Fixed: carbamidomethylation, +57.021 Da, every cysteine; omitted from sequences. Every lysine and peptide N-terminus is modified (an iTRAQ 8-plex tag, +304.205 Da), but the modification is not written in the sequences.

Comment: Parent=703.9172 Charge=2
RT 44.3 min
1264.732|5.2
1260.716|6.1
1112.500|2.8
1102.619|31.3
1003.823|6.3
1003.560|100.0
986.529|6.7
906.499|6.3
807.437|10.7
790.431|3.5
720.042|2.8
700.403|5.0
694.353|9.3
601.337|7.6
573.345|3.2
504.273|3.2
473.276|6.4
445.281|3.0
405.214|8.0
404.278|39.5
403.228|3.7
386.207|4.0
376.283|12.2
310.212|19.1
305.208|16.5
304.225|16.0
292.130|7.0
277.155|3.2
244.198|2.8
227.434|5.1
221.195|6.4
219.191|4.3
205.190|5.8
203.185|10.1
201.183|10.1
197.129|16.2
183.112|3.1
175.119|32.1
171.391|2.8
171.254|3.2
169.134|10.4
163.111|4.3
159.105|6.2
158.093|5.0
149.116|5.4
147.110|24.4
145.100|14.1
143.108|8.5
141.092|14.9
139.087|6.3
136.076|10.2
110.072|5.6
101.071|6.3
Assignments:
immonium Q: 101.071
immonium Y: 136.076
y1-NH3: 158.093
int. PV-CO: 169.134
y1: 175.119
int. PV: 197.129
int. LY: 277.155
int. YQ: 292.130
int. PVL: 310.212
a1: 376.283
y3-NH3: 386.207
y3: 403.228
b1: 404.278
int. LYQ: 405.214
int. PVLY: 473.276
int. PVLYQ: 601.337
y5: 694.353
int. PVLYQV: 700.403
y6: 807.437
y7: 906.499
y8-NH3: 986.529
y8: 1003.560
Suggested sequence: VPVLYQVER, 0.99
Modifications: only the fixed ones; Chemical formula: C58[13C]7H107N16[15N]O17; Calculated monoisotopic mass: 1405.8236 Da; Mass error: -2.7 ppm; Bond coverage: 6 of 8; Protein's organism: Capra hircus; Measured neutral mass: 1405.820 Da; Residues whose order the peaks leave open: Y5-Q6, V7-E8

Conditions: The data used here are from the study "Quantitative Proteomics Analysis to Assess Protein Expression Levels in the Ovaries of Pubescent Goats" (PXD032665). The biological source of the sample is Capra hircus. Recorded for this sample: strain: Anhui white goat; material: ovary; itraq mix: prepubertal and pubertal ovaries. The proteins underwent trypsin digestion. The instrument was Q Exactive HF.